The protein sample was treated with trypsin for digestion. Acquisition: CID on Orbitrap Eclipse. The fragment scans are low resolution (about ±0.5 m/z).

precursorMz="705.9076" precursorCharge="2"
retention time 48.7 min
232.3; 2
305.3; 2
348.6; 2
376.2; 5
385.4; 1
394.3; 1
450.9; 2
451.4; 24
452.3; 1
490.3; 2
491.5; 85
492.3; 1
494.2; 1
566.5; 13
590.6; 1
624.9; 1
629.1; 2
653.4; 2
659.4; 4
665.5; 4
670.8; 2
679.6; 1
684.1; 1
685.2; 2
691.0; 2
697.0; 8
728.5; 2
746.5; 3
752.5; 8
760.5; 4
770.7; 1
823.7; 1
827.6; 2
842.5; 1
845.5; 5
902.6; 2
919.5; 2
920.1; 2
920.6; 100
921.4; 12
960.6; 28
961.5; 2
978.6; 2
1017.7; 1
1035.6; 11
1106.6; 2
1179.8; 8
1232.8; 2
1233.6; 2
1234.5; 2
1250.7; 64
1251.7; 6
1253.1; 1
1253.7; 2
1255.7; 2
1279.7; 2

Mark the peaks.
451.4 is y1, 566.5 is y2, 665.5 is y3, 752.5 is y4, 920.6 is y6, 1035.6 is y7, 376.2 is b1, 491.5 is b2, 659.4 is b4, 746.5 is b5, 845.5 is b6, 960.6 is b7, 902.6 is y6-H2O, 697.0 is p-H2O++, 452.3 is y1 13C, 492.3 is b2 13C, 961.5 is b7 13C

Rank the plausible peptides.
(+304.21)-ADPASVDK(+304.21) (very high)

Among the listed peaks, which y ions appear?
y1, y2, y3, y4, y6 and y7.